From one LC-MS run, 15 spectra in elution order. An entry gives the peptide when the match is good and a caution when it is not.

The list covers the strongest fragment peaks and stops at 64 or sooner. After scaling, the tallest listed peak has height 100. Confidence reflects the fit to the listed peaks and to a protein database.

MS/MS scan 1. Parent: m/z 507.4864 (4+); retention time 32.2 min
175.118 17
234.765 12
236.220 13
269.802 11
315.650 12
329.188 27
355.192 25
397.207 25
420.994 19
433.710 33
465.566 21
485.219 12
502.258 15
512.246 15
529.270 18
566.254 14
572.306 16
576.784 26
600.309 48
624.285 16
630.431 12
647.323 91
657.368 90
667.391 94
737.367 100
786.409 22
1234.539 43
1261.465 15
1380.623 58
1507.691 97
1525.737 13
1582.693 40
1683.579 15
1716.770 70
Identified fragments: 175.118 = y1; 315.650 = y5-NH3²⁺; 397.207 = b8²⁺; 512.246 = b10²⁺; 566.254 = b16³⁺; 647.323 = y5; 1234.539 = y10; 1380.623 = b13; 1582.693 = b15; 1716.770 = y15
Proposed peptide: GPRPGRGDTEQNDSDNRR
Reliability: 0.90
Could also be: n/a
Further peaks fit a co-eluting peptide: RLSNEHEPEQRK (3+, m/z 508.26): 600.309 = b5; 657.368 = y5; 737.367 = b6; 786.409 = y6

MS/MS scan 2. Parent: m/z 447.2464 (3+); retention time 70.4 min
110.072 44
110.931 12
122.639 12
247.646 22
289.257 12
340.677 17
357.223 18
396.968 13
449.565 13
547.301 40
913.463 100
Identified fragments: 110.072 = immonium H; 247.646 = b4²⁺; 340.677 = b6²⁺; 357.223 = b3; 547.301 = y4
Proposed peptide: RSLHDALC[+57.0215]VIR
Reliability: 0.45
Could also be: RSIHDALC[+57.0215]VIR 0.45
The I/L forms fit the peaks equally well.

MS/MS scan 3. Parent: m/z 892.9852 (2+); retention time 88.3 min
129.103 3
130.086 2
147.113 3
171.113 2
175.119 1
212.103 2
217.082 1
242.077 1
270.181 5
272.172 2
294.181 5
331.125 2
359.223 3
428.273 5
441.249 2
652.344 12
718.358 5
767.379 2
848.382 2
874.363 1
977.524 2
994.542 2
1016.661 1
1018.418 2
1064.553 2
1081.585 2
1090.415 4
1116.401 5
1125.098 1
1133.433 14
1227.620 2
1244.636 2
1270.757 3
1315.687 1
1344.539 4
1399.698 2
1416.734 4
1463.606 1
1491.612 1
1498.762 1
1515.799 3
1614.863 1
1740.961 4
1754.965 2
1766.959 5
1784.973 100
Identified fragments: 171.113 = b2; 175.119 = y1; 270.181 = b3; 272.172 = y2; 428.273 = y3; 767.379 = y7-NH3; 977.524 = y9-NH3; 994.542 = y9; 1064.553 = y10-NH3; 1081.585 = y10; 1227.620 = y11-NH3; 1244.636 = y11; 1315.687 = y12; 1399.698 = y13-NH3; 1416.734 = y13; 1498.762 = y14-NH3; 1515.799 = y14; 1614.863 = y15; 1784.973 = parent
Proposed peptide: GIVVTAYSPLGSPDRPR
Reliability: 0.99
Could also be: n/a

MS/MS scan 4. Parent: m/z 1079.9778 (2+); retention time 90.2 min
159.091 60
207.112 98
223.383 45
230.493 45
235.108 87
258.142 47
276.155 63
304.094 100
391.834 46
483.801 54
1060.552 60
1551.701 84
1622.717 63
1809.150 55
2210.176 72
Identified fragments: 159.091 = immonium W; 207.112 = a2; 235.108 = b2; 258.142 = y2-H2O; 276.155 = y2; 304.094 = internal MGD; 1060.552 = y8
Proposed peptide: YAMGDAPDYDRSQWLNEK
Reliability: 0.60
Could also be: n/a

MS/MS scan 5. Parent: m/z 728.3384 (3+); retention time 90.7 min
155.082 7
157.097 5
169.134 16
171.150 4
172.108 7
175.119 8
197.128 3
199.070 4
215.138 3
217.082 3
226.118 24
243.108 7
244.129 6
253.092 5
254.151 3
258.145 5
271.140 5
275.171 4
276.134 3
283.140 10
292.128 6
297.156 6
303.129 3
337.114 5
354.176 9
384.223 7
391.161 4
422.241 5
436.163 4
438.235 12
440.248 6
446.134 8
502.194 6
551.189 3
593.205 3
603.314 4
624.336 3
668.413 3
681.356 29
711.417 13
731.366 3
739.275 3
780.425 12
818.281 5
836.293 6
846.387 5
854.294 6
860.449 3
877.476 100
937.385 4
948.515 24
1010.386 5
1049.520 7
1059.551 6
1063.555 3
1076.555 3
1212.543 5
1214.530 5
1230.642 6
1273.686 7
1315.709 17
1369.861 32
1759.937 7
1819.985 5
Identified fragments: 155.082 = internal GP; 157.097 = internal VG; 169.134 = internal PV-CO; 197.128 = internal PV; 199.070 = b2-H2O; 217.082 = b2; 226.118 = internal PQ; 244.129 = internal VGS; 254.151 = internal VGP; 258.145 = y2-NH3; 275.171 = y2; 276.134 = internal FQ; 283.140 = internal GPQ; 292.128 = internal YQ; 297.156 = internal PQA; 354.176 = internal GPQA; 391.161 = internal FQD; 436.163 = internal C[+57.0215]FQ; 438.235 = y3; 440.248 = internal PVGSV; 446.134 = b4-H2O; 551.189 = internal C[+57.0215]FQD; 593.205 = b5-H2O; 603.314 = internal PVGSVY; 624.336 = y5; 681.356 = y6; 739.275 = b6; 780.425 = y7; 836.293 = b7-H2O; 854.294 = b7; 877.476 = y8; 948.515 = y9; 1010.386 = b9; 1059.551 = y10-NH3; 1230.642 = y12
Proposed peptide: ESSC[+57.0215]FQDVGPQAPVGSVYQK
Reliability: 0.99
Could also be: n/a

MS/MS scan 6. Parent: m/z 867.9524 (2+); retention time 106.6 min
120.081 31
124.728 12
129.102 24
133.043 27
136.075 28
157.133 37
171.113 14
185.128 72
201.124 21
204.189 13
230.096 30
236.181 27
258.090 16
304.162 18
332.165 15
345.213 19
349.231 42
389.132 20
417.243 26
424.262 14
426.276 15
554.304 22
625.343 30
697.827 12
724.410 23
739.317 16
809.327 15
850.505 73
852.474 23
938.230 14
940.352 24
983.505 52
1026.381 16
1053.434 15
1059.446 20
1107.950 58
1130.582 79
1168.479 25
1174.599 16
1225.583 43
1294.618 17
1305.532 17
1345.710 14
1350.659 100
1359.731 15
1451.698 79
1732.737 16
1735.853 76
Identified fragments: 120.081 = immonium F; 136.075 = immonium Y; 157.133 = a2; 171.113 = internal VA; 185.128 = b2; 201.124 = internal VT; 304.162 = y2; 417.243 = y3; 424.262 = b5-H2O; 554.304 = y4; 625.343 = y5; 724.410 = y6; 852.474 = y7; 983.505 = y8; 1130.582 = y9; 1350.659 = y11; 1451.698 = y12
Proposed peptide: ALVTGYFMQVAHLER
Reliability: 0.99
Could also be: n/a

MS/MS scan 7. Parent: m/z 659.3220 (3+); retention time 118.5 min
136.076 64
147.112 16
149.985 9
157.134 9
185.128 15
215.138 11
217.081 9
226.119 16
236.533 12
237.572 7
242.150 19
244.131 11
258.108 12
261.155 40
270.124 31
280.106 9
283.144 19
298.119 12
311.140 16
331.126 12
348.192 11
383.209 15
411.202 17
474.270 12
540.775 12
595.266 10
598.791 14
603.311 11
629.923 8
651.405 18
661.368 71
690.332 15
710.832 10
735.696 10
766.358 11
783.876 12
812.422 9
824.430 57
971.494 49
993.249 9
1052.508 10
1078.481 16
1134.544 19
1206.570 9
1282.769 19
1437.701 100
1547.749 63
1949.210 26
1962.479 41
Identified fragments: 136.076 = immonium Y; 147.112 = y1; 217.081 = internal SE; 242.150 = internal LQ; 244.131 = y2-NH3; 258.108 = internal QE; 261.155 = y2; 270.124 = a2; 280.106 = b2-H2O; 298.119 = b2; 331.126 = internal SEN; 383.209 = a3; 411.202 = b3; 474.270 = y4; 540.775 = y9²⁺; 603.311 = y5; 690.332 = y6; 710.832 = y12-NH3²⁺; 1052.508 = b8; 1437.701 = y12; 1547.749 = y13-H2O
Proposed peptide: [-17.0265]-QWLQEIDRYASENVNK
Reliability: 0.99
Could also be: n/a

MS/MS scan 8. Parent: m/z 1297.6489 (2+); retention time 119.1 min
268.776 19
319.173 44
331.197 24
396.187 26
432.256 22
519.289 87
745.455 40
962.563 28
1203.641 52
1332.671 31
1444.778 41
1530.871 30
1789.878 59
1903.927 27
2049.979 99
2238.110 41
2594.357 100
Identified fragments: 319.173 = y3; 432.256 = y4; 519.289 = y5; 745.455 = y7; 1203.641 = y11; 1444.778 = y13
Proposed peptide: STGLSVFNGGTELQNQTDLLSLSGR
Reliability: 0.90
Could also be: n/a

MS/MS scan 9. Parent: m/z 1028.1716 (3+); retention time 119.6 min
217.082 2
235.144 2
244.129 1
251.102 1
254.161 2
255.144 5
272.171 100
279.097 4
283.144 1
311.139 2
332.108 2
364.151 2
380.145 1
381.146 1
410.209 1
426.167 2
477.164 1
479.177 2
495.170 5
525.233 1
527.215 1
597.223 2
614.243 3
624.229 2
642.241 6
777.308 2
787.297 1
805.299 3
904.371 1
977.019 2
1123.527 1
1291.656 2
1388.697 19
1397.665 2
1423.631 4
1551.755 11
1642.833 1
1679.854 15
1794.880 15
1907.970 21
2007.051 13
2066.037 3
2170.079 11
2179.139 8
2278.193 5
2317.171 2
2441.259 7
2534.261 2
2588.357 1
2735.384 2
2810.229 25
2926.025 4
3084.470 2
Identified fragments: 217.082 = internal DT; 244.129 = internal DK; 251.102 = a2; 254.161 = y2-H2O; 255.144 = y2-NH3; 272.171 = y2; 279.097 = b2; 283.144 = internal FY-CO; 311.139 = internal FY; 332.108 = internal DTD; 364.151 = internal TDF; 380.145 = b3; 410.209 = internal FYV; 426.167 = internal DFY; 477.164 = b4-H2O; 479.177 = internal DTDF; 495.170 = b4; 525.233 = internal DFYV; 527.215 = internal TDFY; 614.243 = a5; 624.229 = b5-H2O; 642.241 = b5; 777.308 = a6; 787.297 = b6-H2O; 805.299 = b6; 904.371 = b7; 1123.527 = y9; 1397.665 = b23-NH3²⁺; 1423.631 = b11; 1642.833 = y14-NH3; 2066.037 = y17; 2179.139 = y18; 2278.193 = y19; 2441.259 = y20; 2588.357 = y21
Proposed peptide: YDTDFYVLDKYPLAVRPFYTMPDPR
Reliability: 0.90
Could also be: n/a

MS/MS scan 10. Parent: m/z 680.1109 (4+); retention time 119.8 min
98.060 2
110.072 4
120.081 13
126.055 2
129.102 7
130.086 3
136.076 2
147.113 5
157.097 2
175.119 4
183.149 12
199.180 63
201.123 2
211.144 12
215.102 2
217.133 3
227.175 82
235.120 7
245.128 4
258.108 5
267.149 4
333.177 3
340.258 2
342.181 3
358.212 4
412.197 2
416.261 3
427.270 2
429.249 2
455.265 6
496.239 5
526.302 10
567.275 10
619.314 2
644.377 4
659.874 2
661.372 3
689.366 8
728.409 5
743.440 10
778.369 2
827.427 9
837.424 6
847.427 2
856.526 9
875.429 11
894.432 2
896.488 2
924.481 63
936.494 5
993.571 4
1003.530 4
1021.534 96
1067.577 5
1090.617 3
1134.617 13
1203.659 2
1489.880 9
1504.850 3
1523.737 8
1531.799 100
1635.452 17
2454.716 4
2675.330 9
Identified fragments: 110.072 = immonium H; 120.081 = immonium F; 175.119 = y1; 245.128 = y2-NH3; 358.212 = y3-NH3; 837.424 = b7; 896.488 = y8; 936.494 = b8; 1003.530 = b18²⁺; 1203.659 = y11
Proposed peptide: NLVDFTFVENVVHGHILAAEHLSR
Reliability: 0.90
Could also be: n/a
Further peaks fit a co-eluting peptide: IIIPPFLAYGEK (2+, m/z 680.90): 147.113 = y1; 227.175 = b2; 333.177 = y3; 340.258 = b3; 496.239 = y4; 567.275 = y5; 827.427 = y7; 924.481 = y8; 1021.534 = y9; 1134.617 = y10

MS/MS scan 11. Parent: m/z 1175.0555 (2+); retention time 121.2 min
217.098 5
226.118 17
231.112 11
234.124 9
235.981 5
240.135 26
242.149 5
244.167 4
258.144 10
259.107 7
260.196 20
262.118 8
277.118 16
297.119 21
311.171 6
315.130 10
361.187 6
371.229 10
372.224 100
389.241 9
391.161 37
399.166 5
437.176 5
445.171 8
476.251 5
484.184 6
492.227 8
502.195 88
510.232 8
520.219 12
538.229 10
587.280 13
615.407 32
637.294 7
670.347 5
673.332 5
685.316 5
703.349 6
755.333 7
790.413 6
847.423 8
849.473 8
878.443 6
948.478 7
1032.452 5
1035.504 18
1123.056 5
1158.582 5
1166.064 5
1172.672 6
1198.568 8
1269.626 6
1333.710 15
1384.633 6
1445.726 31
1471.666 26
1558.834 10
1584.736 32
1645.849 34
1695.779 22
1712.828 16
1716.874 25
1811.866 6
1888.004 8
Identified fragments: 226.118 = internal PQ; 234.124 = internal FN-CO; 242.149 = internal QL; 258.144 = y2-NH3; 259.107 = b2-H2O; 262.118 = internal FN; 277.118 = b2; 361.187 = internal NFV; 372.224 = y3; 391.161 = b3; 510.232 = a4; 520.219 = b4-H2O; 538.229 = b4; 637.294 = b5; 790.413 = y7; 847.423 = y8; 878.443 = b7; 948.478 = y9; 1035.504 = y10; 1166.064 = parent-H2O²⁺; 1198.568 = y11; 1269.626 = y12; 1384.633 = y13; 1471.666 = y14; 1584.736 = y15; 1695.779 = y16-NH3; 1712.828 = y16; 1811.866 = y17
Proposed peptide: EFNFVQLSDAYSTGSSLMPQK
Reliability: 0.99
Could also be: n/a
Further peaks fit a co-eluting peptide: QGEFGLASIC[+57.0215]NGGGGASAVLIEKL (2+, m/z 1174.60): 260.196 = y2; 315.130 = b3; 389.241 = y3; 615.407 = y5; 1645.849 = y17

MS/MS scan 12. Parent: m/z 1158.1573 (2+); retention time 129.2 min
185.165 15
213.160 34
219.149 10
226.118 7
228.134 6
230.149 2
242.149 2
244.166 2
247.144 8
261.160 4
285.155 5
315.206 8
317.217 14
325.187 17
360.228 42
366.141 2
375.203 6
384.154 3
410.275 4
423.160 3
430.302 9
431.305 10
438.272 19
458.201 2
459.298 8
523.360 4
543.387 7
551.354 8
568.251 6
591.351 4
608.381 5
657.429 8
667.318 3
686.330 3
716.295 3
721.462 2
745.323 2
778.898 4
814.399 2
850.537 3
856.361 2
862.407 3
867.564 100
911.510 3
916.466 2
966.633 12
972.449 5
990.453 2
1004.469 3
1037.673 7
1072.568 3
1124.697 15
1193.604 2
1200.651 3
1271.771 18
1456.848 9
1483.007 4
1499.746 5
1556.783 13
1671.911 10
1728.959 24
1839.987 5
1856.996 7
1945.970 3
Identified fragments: 185.165 = a2; 213.160 = b2; 219.149 = internal FV-CO; 228.134 = internal VQ; 247.144 = internal FV; 261.160 = internal IF; 285.155 = internal VQG; 317.217 = y3; 325.187 = internal PLN; 360.228 = b3; 375.203 = internal FVQ; 430.302 = y4; 438.272 = internal PLNL; 459.298 = b4; 543.387 = y5; 551.354 = internal PLNLI; 657.429 = y6; 850.537 = y8-NH3; 867.564 = y8; 966.633 = y9; 1037.673 = y10; 1124.697 = y11; 1271.771 = y12; 1456.848 = y14; 1728.959 = y18; 1839.987 = y19-NH3
Proposed peptide: VIFVQGGGTGQFSAVPLNLIGLK
Reliability: 0.99
Could also be: n/a

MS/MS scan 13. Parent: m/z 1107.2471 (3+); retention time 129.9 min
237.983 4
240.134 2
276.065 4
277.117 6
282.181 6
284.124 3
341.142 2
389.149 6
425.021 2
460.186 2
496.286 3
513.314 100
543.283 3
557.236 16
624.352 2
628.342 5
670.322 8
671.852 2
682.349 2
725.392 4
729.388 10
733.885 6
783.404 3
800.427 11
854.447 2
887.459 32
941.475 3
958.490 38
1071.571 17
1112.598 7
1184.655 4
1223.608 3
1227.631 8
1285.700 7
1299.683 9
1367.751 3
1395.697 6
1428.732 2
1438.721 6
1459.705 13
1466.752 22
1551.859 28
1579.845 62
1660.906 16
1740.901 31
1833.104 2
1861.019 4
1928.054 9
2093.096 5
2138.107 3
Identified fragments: 240.134 = internal PAA; 276.065 = internal C[+57.0215]D; 282.181 = internal ALP; 284.124 = b3-H2O; 389.149 = internal LC[+57.0215]D; 460.186 = internal ALC[+57.0215]D; 496.286 = y4-NH3; 513.314 = y4; 543.283 = b5; 557.236 = internal PALC[+57.0215]D; 628.342 = y5; 670.322 = internal PALC[+57.0215]DL; 729.388 = y6; 733.885 = b14²⁺; 783.404 = y7-NH3; 800.427 = y7; 887.459 = y8; 941.475 = y9-NH3; 958.490 = y9; 1071.571 = y10; 1112.598 = b10; 1184.655 = y11; 1227.631 = b11; 1299.683 = y12; 1395.697 = b13; 1459.705 = y13; 1466.752 = b14; 1579.845 = b15; 1740.901 = y16; 1861.019 = b18; 2093.096 = y20
Proposed peptide: ATEQLQTALRDPAALPALC[+57.0215]DLLASATDPQIR
Reliability: 0.99
Could also be: n/a

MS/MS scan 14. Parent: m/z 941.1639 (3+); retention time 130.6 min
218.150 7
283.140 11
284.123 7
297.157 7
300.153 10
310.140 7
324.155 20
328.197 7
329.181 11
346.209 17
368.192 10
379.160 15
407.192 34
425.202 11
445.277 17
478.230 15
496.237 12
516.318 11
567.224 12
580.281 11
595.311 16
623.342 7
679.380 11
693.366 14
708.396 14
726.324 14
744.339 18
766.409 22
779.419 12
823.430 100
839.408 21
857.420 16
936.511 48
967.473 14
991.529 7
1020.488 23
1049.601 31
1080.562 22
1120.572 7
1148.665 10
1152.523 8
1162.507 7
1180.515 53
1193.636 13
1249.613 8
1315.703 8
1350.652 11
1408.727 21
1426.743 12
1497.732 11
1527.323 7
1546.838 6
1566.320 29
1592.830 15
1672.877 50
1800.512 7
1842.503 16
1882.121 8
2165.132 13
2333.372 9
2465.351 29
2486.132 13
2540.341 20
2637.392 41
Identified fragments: 283.140 = b3; 623.342 = y5; 839.408 = y7; 967.473 = y8; 1080.562 = y9; 1193.636 = y10; 1408.727 = y12; 1592.830 = y14
Proposed peptide: NAPPAVAAAVTHEAISQLLQTDLSEFK
Reliability: 0.90
Could also be: n/a
Further peaks fit a co-eluting peptide: EGILSDEIYC[+57.0215]PPETAVLLGSYAVQAK (3+, m/z 941.81): 218.150 = y2; 300.153 = b3; 346.209 = y3; 445.277 = y4; 679.380 = y6; 744.339 = b7; 766.409 = y7; 823.430 = y8; 857.420 = b8; 936.511 = y9; 1020.488 = b9; 1049.601 = y10; 1148.665 = y11; 1180.515 = b10; 1546.838 = y15

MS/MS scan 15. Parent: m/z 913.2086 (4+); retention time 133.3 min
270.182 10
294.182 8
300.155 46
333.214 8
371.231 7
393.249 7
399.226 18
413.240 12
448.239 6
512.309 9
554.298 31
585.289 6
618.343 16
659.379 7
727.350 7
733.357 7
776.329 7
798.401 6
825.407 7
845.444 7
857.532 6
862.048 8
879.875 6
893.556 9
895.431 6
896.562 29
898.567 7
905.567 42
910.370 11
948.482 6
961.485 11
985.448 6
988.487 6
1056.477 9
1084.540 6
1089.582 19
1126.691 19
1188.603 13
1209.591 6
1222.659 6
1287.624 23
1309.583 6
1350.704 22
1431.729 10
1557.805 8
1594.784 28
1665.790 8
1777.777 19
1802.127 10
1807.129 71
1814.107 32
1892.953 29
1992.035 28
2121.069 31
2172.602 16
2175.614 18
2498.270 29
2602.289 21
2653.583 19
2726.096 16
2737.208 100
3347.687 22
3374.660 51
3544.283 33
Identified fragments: 300.155 = b3; 333.214 = y3; 371.231 = a4; 399.226 = b4; 413.240 = internal AEVL; 448.239 = y4; 512.309 = b5; 618.343 = y6; 659.379 = b6; 845.444 = b8; 961.485 = y9; 1084.540 = y30³⁺; 1089.582 = y10; 1287.624 = b13; 1431.729 = y13; 1594.784 = y14; 1892.953 = y17; 1992.035 = y18; 2121.069 = y19; 2602.289 = y24-NH3
Proposed peptide: VAEVLFDAADANAIEEVNLAYENVKEVDGLDVSK
Reliability: 0.90
Could also be: n/a

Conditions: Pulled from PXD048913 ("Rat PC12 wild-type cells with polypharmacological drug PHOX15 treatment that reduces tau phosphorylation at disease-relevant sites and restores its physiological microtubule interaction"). The sample originates from Rattus norvegicus. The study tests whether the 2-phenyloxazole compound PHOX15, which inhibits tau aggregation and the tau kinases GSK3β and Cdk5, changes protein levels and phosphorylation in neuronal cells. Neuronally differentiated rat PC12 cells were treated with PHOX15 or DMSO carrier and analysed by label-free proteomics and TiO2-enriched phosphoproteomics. Protein digestion was performed with trypsin. The instrument used was Q Exactive.